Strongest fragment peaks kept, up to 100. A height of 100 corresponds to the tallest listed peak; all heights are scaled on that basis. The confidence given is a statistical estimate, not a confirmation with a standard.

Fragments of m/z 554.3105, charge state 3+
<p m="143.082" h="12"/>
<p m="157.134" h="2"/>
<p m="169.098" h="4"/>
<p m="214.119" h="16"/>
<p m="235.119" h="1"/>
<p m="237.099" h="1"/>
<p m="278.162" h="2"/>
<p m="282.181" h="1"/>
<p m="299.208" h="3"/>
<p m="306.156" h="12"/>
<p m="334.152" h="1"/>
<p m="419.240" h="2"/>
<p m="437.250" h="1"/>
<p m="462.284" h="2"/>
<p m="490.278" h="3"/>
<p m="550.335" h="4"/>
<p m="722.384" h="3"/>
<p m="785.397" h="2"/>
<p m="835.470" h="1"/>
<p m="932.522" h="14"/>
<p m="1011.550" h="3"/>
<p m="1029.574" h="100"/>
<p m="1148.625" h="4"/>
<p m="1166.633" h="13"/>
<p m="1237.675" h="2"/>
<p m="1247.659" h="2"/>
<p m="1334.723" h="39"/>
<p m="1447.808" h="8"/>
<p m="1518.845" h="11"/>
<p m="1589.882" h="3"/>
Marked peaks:
143.082 b2
169.098 int PA
214.119 b3
235.119 int HP
282.181 int ALP
306.156 int PAH
419.240 y3-H2O
437.250 y3
550.335 y4
722.384 y6
835.470 y7
932.522 y8
1029.574 y9
1148.625 y10-H2O
1166.633 y10
1237.675 y11
1334.723 y12
1447.808 y13
1518.845 y14
1589.882 y15
Leading candidate: AAALPAHPPLGDLVYR (confidence 99%)
Modified residues: none; Formula: C77H121N21O20; Monoisotopic mass: 1659.9097 Da; Mass error: -0.0 ppm; Backbone bonds with an ion: 12 of 15; Protein's organism: Trichoplusia ni; Measured neutral mass: 1659.910 Da; Residues whose order the peaks leave open: G11-D12, V14-R16

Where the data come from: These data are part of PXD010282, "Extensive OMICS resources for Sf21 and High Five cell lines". The study covers Spodoptera frugiperda and Trichoplusia ni. The sample: strain: High Five; material: cells; extract: tryptic peptides, high pH reversed-phase prefractionated; method: MaxQuant Andromeda peak list, HCD FTMS. The protein sample was treated with trypsin for digestion. Multiply charged fragments may be listed at their singly charged m/z, since the data were charge-deconvoluted.